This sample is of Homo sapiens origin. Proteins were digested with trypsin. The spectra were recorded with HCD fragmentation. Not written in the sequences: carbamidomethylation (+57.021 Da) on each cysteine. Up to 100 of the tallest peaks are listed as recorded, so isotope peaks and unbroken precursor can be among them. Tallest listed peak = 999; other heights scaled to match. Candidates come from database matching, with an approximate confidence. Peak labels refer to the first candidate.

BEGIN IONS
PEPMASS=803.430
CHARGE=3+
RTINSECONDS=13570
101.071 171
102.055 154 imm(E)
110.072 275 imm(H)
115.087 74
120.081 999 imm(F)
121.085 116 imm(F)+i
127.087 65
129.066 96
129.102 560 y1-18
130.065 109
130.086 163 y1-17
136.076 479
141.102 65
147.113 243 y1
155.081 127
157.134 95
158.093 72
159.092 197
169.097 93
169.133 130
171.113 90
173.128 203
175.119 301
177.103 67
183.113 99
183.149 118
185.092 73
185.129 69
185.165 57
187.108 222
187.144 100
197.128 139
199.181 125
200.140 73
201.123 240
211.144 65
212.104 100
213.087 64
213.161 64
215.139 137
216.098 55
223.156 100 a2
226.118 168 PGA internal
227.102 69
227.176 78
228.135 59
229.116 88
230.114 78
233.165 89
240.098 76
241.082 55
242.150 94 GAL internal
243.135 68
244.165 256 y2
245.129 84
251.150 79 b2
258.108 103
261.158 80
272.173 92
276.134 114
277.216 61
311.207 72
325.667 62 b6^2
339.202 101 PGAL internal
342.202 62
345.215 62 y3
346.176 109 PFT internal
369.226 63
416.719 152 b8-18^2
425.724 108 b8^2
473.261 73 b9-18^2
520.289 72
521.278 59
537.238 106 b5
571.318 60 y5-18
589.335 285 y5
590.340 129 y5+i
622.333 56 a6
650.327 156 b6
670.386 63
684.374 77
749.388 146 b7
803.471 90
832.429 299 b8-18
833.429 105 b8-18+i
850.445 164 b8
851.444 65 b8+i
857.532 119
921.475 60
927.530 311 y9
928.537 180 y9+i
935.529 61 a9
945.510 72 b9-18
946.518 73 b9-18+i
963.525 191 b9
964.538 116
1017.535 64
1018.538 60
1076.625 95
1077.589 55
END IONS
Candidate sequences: {"HIGNDIVTIIFQ[Deamidated]EPGALPFTPK": 0.80, "HIGNDIVTIIFQEPGALPFTPK at M+1": 0.15}
Precursor neutral mass: 2407.268 Da